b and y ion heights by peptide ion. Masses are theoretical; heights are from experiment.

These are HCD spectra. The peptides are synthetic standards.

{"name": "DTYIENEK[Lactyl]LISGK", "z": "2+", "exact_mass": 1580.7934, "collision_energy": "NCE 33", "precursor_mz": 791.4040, "mz": [1089.579, 291.166, 960.536, 404.250, 1202.663, 380.145, 517.334, 204.134, 717.451, 147.113, 217.082, 846.493, 1365.726, 493.229, 865.357, 1065.474], "relInt": [1.000, 0.999, 0.546, 0.440, 0.394, 0.363, 0.296, 0.250, 0.244, 0.230, 0.216, 0.132, 0.098, 0.084, 0.052, 0.036], "annotation": ["y9", "y3", "y8", "y4", "y10", "b3", "y5", "y2", "y6", "y1", "b2", "y7", "y11", "b4", "b7", "b8"]}

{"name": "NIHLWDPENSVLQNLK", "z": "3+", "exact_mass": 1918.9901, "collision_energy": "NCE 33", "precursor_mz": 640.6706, "mz": [779.383, 615.382, 365.193, 478.277, 714.451, 147.113, 801.483, 915.526, 374.240, 502.298, 1005.479, 228.134, 503.243, 260.197, 664.357, 438.722], "relInt": [1.000, 0.816, 0.535, 0.357, 0.349, 0.325, 0.315, 0.257, 0.212, 0.210, 0.198, 0.193, 0.158, 0.122, 0.117, 0.094], "annotation": ["b6", "y5", "b3", "b4", "y6", "y1", "y7", "y8", "y3", "y4", "b8", "b2", "b8^2", "y2", "b5", "b7^2"]}

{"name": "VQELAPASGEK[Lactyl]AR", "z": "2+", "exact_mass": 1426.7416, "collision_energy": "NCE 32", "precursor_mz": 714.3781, "mz": [887.458, 175.119, 228.134, 958.495, 357.177, 470.261, 1200.622, 444.233, 541.298, 664.844, 446.272, 1071.579, 853.441, 632.336, 719.368, 479.751, 575.315], "relInt": [1.000, 0.935, 0.302, 0.257, 0.243, 0.186, 0.142, 0.119, 0.116, 0.068, 0.064, 0.055, 0.034, 0.027, 0.021, 0.019, 0.015], "annotation": ["y8", "y1", "b2", "y9", "b3", "b4", "y11", "y8^2", "b5", "y12^2", "y3", "y10", "b9", "y5", "y6", "y9^2", "y4"]}

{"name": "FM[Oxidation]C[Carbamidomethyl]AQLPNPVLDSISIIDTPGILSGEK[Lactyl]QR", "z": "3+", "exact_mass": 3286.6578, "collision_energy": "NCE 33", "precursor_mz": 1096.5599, "mz": [1156.632, 1372.707, 889.474, 1257.680, 1485.791, 776.390, 689.358, 578.820, 1685.907, 1059.579, 175.119, 503.294, 295.111, 1002.558, 1598.875, 1317.721, 632.336, 1497.284, 629.344, 303.178], "relInt": [1.000, 0.469, 0.365, 0.359, 0.335, 0.290, 0.175, 0.145, 0.138, 0.126, 0.113, 0.092, 0.079, 0.078, 0.061, 0.049, 0.047, 0.033, 0.030, 0.025], "annotation": ["y10", "y12", "y7", "y11", "y13", "y6", "y5", "y10^2", "y15", "y9", "y1", "y3", "b2", "y8", "y14", "y24^2", "y4", "y27^2", "y11^2", "y2"]}

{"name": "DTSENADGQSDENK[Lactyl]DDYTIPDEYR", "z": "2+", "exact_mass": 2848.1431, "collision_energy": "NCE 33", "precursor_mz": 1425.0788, "mz": [679.305, 467.225, 338.182, 893.436, 792.389, 1056.500, 1286.554, 175.119, 618.237, 1171.527, 217.082, 1729.755, 1486.670], "relInt": [1.000, 0.160, 0.125, 0.115, 0.108, 0.077, 0.066, 0.059, 0.048, 0.039, 0.036, 0.023, 0.022], "annotation": ["y5", "y3", "y2", "y7", "y6", "y8", "y10", "y1", "b6", "y9", "b2", "y13", "y11"]}

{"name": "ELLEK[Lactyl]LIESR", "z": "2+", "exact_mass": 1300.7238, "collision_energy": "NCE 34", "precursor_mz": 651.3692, "mz": [946.520, 617.362, 817.478, 1059.604, 243.134, 504.278, 391.194, 262.151, 175.119, 356.218, 409.243, 685.377, 530.306, 485.261, 798.461, 473.764, 520.797, 1172.688], "relInt": [1.000, 0.825, 0.807, 0.751, 0.592, 0.557, 0.467, 0.447, 0.162, 0.089, 0.059, 0.049, 0.043, 0.026, 0.021, 0.016, 0.015, 0.015], "annotation": ["y7", "y5", "y6", "y8", "b2", "y4", "y3", "y2", "y1", "b3", "y6^2", "b5", "y8^2", "b4", "b6", "y7^2", "b8^2", "y9"]}

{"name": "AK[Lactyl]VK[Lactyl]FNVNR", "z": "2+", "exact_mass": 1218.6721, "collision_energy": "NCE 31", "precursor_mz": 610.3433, "mz": [948.526, 272.160, 849.458, 649.342, 371.229, 175.119, 502.273, 289.162, 474.767, 388.230, 571.345, 425.233, 574.825, 931.525, 466.266, 718.413, 1148.642], "relInt": [1.000, 0.950, 0.656, 0.518, 0.188, 0.175, 0.168, 0.141, 0.070, 0.061, 0.049, 0.029, 0.028, 0.021, 0.017, 0.010, 0.004], "annotation": ["y7", "b2", "y6", "y5", "b3", "y1", "y4", "y2", "y7^2", "y3", "b4", "y6^2", "y8^2", "b7", "b7^2", "b5", "y8"]}

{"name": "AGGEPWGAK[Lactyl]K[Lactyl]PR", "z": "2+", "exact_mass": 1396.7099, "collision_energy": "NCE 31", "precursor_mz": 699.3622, "mz": [175.119, 542.301, 800.462, 272.172, 186.087, 1083.595, 315.130, 472.288, 129.066, 986.542, 743.441, 672.404, 612.306, 655.283, 598.262, 493.775, 726.321, 563.780], "relInt": [1.000, 0.804, 0.775, 0.734, 0.591, 0.425, 0.409, 0.349, 0.311, 0.226, 0.221, 0.155, 0.102, 0.100, 0.081, 0.068, 0.021, 0.016], "annotation": ["y1", "y8^2", "y6", "y2", "b3", "y8", "b4", "y3", "b2", "y7", "y5", "y4", "b11^2", "b7", "b6", "y7^2", "b8", "b10^2"]}

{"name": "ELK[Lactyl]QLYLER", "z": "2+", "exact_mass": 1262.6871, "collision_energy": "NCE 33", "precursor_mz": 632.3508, "mz": [821.452, 693.393, 580.309, 1021.568, 175.119, 417.246, 304.162, 443.250, 243.134, 511.287, 571.309], "relInt": [1.000, 0.702, 0.590, 0.432, 0.396, 0.299, 0.143, 0.120, 0.061, 0.050, 0.040], "annotation": ["y6", "y5", "y4", "y7", "y1", "y3", "y2", "b3", "b2", "y7^2", "b4"]}

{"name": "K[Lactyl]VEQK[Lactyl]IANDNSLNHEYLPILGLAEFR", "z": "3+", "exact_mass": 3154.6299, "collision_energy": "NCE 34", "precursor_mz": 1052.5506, "mz": [1015.594, 300.192, 1291.741, 1128.678, 1420.783, 692.373, 429.234, 1143.579, 322.187, 805.457, 557.293, 1200.121, 175.119, 1557.842, 757.409, 522.267, 1108.061, 1671.885, 1300.179, 1428.730, 993.526, 451.230, 936.504, 1051.039, 870.493, 779.425, 635.351, 918.541, 836.446, 1784.969, 1364.209, 508.300, 1284.643, 226.119], "relInt": [1.000, 0.324, 0.252, 0.239, 0.238, 0.235, 0.231, 0.191, 0.165, 0.151, 0.140, 0.135, 0.129, 0.125, 0.115, 0.089, 0.081, 0.080, 0.064, 0.056, 0.055, 0.050, 0.031, 0.029, 0.029, 0.028, 0.027, 0.026, 0.021, 0.019, 0.018, 0.016, 0.015, 0.009], "annotation": ["y9", "b2", "y11", "y10", "y12", "y6", "b3", "y20^2", "y2", "y7", "b4", "y21^2", "y1", "y13", "b5", "y4", "y19^2", "y14", "y22^2", "y24^2", "y17^2", "y3", "y16^2", "y18^2", "b6", "y13^2", "y5", "y8", "y14^2", "y15", "y23^2", "y9^2", "b10", "y3^2"]}

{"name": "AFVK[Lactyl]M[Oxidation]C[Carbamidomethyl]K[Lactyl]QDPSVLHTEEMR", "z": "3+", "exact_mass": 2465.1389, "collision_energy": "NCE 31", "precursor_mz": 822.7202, "mz": [1198.589, 219.113, 599.798, 665.292, 175.119, 802.351, 915.435, 1153.538, 306.159, 458.221, 1441.674, 435.202, 551.271, 518.297, 401.679, 1014.504, 1313.615, 821.399, 318.181, 577.273, 564.245, 825.363], "relInt": [1.000, 0.979, 0.849, 0.686, 0.664, 0.529, 0.338, 0.338, 0.320, 0.273, 0.228, 0.226, 0.158, 0.157, 0.147, 0.133, 0.122, 0.104, 0.097, 0.067, 0.061, 0.031], "annotation": ["y10", "b2", "y10^2", "y5", "y1", "y6", "y7", "b8", "y2", "y7^2", "y12", "y3", "y9^2", "b4", "y6^2", "y8", "y11", "y13^2", "b3", "b8^2", "y4", "b6"]}

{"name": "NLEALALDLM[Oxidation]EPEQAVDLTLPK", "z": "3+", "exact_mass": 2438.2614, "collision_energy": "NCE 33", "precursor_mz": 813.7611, "mz": [244.166, 228.134, 1210.668, 357.177, 428.214, 856.514, 686.408, 612.335, 605.838, 785.477, 357.250, 1339.710, 984.572, 571.381, 541.298, 840.446, 147.113, 458.297, 1486.746, 725.419, 1113.615, 1229.608], "relInt": [1.000, 0.749, 0.736, 0.646, 0.512, 0.343, 0.299, 0.298, 0.290, 0.272, 0.268, 0.264, 0.216, 0.192, 0.190, 0.189, 0.183, 0.158, 0.070, 0.069, 0.068, 0.063], "annotation": ["y2", "b2", "y11", "b3", "b4", "y8", "y6", "b6", "y11^2", "y7", "y3", "y12", "y9", "y5", "b5", "b8", "y1", "y4", "y13", "b7", "y10", "b11"]}

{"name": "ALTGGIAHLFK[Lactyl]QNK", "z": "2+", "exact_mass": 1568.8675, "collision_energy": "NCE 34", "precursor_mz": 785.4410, "mz": [1057.579, 986.542, 693.380, 736.399, 185.128, 849.483, 1385.754, 589.330, 261.156, 1284.706, 147.113, 721.399, 834.483, 981.552, 400.219, 1181.668, 642.857, 389.214, 1227.684, 529.293, 1309.726, 614.346, 493.775, 749.922, 513.303, 286.176, 585.835, 1170.663, 584.340], "relInt": [1.000, 0.914, 0.782, 0.729, 0.649, 0.643, 0.538, 0.519, 0.514, 0.454, 0.359, 0.356, 0.349, 0.335, 0.329, 0.247, 0.237, 0.211, 0.171, 0.162, 0.154, 0.153, 0.152, 0.118, 0.105, 0.103, 0.101, 0.070, 0.062], "annotation": ["y8", "y7", "y12^2", "y5", "b2", "y6", "y12", "y4", "y2", "y11", "y1", "b8", "b9", "b10", "b5", "b11", "y11^2", "y3", "y10", "y8^2", "b12", "y10^2", "y7^2", "y13^2", "b6", "b3", "y9^2", "y9", "b7"]}